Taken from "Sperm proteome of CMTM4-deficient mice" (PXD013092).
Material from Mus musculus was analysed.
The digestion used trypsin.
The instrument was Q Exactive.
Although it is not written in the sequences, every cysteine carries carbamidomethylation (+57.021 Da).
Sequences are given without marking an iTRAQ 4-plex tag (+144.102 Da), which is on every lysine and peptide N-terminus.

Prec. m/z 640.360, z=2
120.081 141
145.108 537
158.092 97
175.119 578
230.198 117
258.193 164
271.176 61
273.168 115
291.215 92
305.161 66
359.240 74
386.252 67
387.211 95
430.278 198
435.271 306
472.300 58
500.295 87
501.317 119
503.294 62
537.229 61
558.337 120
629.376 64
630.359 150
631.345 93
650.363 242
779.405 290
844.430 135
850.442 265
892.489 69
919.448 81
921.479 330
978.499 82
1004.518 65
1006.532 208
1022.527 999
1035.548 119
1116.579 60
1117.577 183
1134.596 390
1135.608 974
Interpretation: ITAAEFSQLR - firm, 99%
Share of listed intensity explained: 56%; Cleavages seen: 7 of 9; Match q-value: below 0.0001; Species: Mus musculus; Observed mass: 1278.705 Da; Order not fixed by the main ion series: S7-L9
Assignments:
m/z 120.081: F immonium
m/z 145.108: cleaved tag
m/z 158.092: y1-NH3
m/z 175.119: y1
m/z 230.198: a1
m/z 258.193: b1
m/z 271.176: y2-NH3
m/z 359.240: b2
m/z 430.278: b3
m/z 501.317: b4
m/z 503.294: y4
m/z 630.359: b5
m/z 650.363: y5
m/z 779.405: y6
m/z 850.442: y7
m/z 921.479: y8
m/z 1004.518: y9-H2O
m/z 1022.527: y9